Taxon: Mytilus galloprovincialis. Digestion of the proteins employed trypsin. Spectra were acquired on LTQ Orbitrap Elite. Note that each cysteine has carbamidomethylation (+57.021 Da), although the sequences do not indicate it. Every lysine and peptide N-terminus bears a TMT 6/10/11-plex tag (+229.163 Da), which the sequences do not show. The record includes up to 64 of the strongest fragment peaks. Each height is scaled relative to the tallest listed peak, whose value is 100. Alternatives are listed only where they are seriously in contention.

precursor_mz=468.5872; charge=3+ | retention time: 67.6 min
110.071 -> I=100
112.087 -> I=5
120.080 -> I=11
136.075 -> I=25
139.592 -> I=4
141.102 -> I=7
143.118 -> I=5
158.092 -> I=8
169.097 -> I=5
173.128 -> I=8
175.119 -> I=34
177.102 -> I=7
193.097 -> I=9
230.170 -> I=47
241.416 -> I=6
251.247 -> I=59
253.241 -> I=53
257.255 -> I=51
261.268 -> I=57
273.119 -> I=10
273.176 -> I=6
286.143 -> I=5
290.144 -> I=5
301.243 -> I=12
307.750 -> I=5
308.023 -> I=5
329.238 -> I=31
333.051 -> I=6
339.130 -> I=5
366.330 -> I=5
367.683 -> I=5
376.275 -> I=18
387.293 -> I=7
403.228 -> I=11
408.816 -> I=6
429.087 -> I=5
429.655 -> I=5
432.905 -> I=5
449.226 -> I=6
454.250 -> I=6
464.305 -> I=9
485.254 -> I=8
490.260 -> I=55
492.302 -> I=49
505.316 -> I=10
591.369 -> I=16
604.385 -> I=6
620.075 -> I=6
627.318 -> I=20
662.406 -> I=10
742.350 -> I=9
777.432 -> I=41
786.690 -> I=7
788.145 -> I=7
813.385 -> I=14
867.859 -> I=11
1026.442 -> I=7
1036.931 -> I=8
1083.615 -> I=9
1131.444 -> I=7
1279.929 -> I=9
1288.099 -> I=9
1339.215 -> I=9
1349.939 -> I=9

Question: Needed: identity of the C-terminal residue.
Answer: Residue: arginine (R).

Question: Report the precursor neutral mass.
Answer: M = (m/z − 1.00728) × 3 = 1402.740 Da.

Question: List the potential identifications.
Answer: VYVADHSIDR [very strong]

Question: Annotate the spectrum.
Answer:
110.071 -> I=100 immonium H
112.087 -> I=5 immonium R-NH3
120.080 -> I=11 ?
136.075 -> I=25 immonium Y
139.592 -> I=4 ?
141.102 -> I=7 ?
143.118 -> I=5 ?
158.092 -> I=8 y1-NH3
169.097 -> I=5 ?
173.128 -> I=8 ?
175.119 -> I=34 y1
177.102 -> I=7 ?
193.097 -> I=9 ?
230.170 -> I=47 cleaved tag
241.416 -> I=6 ?
251.247 -> I=59 ?
253.241 -> I=53 ?
257.255 -> I=51 ?
261.268 -> I=57 ?
273.119 -> I=10 y2-NH3
273.176 -> I=6 ?
286.143 -> I=5 ?
290.144 -> I=5 y2
301.243 -> I=12 a1
307.750 -> I=5 ?
308.023 -> I=5 ?
329.238 -> I=31 b1
333.051 -> I=6 ?
339.130 -> I=5 ?
366.330 -> I=5 ?
367.683 -> I=5 ?
376.275 -> I=18 ?
387.293 -> I=7 ?
403.228 -> I=11 y3
408.816 -> I=6 ?
429.087 -> I=5 ?
429.655 -> I=5 ?
432.905 -> I=5 ?
449.226 -> I=6 ?
454.250 -> I=6 ?
464.305 -> I=9 a2
485.254 -> I=8 ?
490.260 -> I=55 y4
492.302 -> I=49 b2
505.316 -> I=10 ?
591.369 -> I=16 b3
604.385 -> I=6 ?
620.075 -> I=6 ?
627.318 -> I=20 y5
662.406 -> I=10 b4
742.350 -> I=9 y6
777.432 -> I=41 b5
786.690 -> I=7 ?
788.145 -> I=7 ?
813.385 -> I=14 y7
867.859 -> I=11 ?
1026.442 -> I=7 ?
1036.931 -> I=8 ?
1083.615 -> I=9 ?
1131.444 -> I=7 ?
1279.929 -> I=9 ?
1288.099 -> I=9 ?
1339.215 -> I=9 ?
1349.939 -> I=9 ?

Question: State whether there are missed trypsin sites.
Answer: No missed cleavages.